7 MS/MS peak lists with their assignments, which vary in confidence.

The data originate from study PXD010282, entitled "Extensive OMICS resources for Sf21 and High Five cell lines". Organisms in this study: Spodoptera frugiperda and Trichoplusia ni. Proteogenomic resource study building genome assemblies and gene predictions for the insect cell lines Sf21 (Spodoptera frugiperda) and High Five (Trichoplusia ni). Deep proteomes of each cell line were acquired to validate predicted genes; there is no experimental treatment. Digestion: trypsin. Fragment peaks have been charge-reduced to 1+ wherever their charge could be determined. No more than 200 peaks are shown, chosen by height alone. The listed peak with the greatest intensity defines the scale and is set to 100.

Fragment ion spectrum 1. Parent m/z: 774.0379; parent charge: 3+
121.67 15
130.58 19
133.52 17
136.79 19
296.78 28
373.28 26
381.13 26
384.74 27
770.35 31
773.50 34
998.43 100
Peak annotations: 770.35 [y6], 998.43 [y8 +PM]
Suggested sequence: NWLIEVPQNLDPMTDMFEK [0.60]; or anything else [0.40]

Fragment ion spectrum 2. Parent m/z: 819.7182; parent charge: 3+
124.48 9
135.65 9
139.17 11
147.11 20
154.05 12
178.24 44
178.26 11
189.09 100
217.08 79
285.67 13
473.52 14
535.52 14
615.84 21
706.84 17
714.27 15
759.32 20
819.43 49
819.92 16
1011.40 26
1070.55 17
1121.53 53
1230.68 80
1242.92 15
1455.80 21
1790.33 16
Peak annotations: 147.11 [y1 +K], 1230.68 [y11], 615.84 [y11(2+)], 1455.80 [y13 +PQ], 217.08 [b2 +SE], 285.67 [y5-17(2+)], 189.09 [a2]
Suggested sequence: SETDTESDHPQPPFTNSDIVLK [0.60]; or anything else [0.40]

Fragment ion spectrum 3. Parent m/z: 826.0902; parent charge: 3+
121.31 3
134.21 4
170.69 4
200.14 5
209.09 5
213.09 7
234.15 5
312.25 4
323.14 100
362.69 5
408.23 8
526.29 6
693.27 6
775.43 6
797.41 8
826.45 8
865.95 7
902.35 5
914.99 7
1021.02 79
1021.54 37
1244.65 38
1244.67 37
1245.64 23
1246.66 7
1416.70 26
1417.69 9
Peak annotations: 775.43 [y6], 1244.65 [y10], 1416.70 [y12 +GD], 914.99 [y16(2+)], 1021.02 [y18(2+) +PD], 209.09 [b2 +[Gln->pyro-Glu]-QP], 323.14 [b3 +N], 213.09 [internal-PD], 526.29 [internal-PDVTL]
Suggested sequence: [Gln->pyro-Glu]-QPNLPDVTLVGDPKEDKEEITR [0.90]

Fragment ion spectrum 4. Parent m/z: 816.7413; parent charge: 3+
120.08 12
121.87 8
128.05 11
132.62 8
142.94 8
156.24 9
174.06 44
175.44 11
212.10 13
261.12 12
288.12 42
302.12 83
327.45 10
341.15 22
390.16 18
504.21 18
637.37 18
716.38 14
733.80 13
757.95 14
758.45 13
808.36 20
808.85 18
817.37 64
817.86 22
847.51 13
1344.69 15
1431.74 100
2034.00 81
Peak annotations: 1344.69 [y12], 1431.74 [y13 +S], 716.38 [y13(2+)], 2034.00 [y18], 174.06 [b1 +[Acetyl]-M], 302.12 [b2 +Q], 212.10 [internal-PN], 341.15 [internal-PNE], 504.21 [internal-PNEY]
Suggested sequence: [Acetyl]-MQIPNEYVSTAEDVADQVIRK [0.90]

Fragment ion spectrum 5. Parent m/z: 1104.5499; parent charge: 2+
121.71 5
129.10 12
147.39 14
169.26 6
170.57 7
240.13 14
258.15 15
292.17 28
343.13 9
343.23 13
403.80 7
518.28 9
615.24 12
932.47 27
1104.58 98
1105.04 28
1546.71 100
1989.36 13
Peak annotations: 518.28 [y4], 932.47 [y8], 1546.71 [y13], 258.15 [b3 +LSG], 129.10 [y1-18], 240.13 [b3-18], 292.17 [internal-YK], 615.24 [internal-PIEC[Carbamidomethyl]D]
Suggested sequence: LSGIYKPIEC[Carbamidomethyl]DPVMSIEEK [0.60]; or anything else [0.40]

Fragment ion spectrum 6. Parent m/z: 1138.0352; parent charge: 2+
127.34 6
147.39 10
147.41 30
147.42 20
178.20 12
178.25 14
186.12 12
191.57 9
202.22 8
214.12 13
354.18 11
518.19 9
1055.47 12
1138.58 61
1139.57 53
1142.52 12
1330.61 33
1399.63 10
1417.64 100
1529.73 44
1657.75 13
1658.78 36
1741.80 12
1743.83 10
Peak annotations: 1529.73 [y16], 1657.75 [y18 +GA], 214.12 [b2 +NV], 1399.63 [y15-17], 354.18 [b4-18], 186.12 [a2]
Suggested sequence: NVASVM[Oxidation]GALSSTSSSFGNAAASSR [0.60]; or anything else [0.40]

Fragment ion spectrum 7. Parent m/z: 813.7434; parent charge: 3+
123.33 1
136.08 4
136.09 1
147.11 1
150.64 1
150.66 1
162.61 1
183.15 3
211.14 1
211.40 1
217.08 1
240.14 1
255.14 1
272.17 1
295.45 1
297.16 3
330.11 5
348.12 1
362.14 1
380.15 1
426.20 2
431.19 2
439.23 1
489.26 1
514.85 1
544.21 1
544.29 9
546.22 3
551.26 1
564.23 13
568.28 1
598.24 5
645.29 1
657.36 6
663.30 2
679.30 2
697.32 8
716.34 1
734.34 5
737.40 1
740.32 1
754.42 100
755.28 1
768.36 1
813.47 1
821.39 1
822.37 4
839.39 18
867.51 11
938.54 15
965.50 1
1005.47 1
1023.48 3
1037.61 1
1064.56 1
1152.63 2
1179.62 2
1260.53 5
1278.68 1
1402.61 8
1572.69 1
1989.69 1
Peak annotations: 272.17 [y2 +PR], 544.29 [y5 +GSQ], 657.36 [y6 +L], 754.42 [y7 +P], 867.51 [y8 +I], 938.54 [y9 +A], 1037.61 [y10 +V], 1152.63 [y11 +D], 240.14 [b3 +AAP], 439.23 [b5 +AQ], 568.28 [b6 +E], 740.32 [b8 +GD], 839.39 [b9 +V], 1023.48 [b11 +PS], 1402.61 [b14 +YTD], 1572.69 [b16 +VA], 255.14 [y2-17], 737.40 [y7-17], 821.39 [b9-18], 822.37 [b9-17], 1005.47 [b11-18], 183.15 [internal-IP-28], 211.14 [internal-IP], 297.16 [internal-PAQ], 380.15 [internal-YTD], 426.20 [internal-PAQE], 564.23 [internal-PSYTD], 598.24 [internal-PAQEGD], 663.30 [internal-PSYTDV], 136.08 [Imm-Y]
Suggested sequence: AAPAQEGDVPSYTDVAIPLGSQPR [0.90]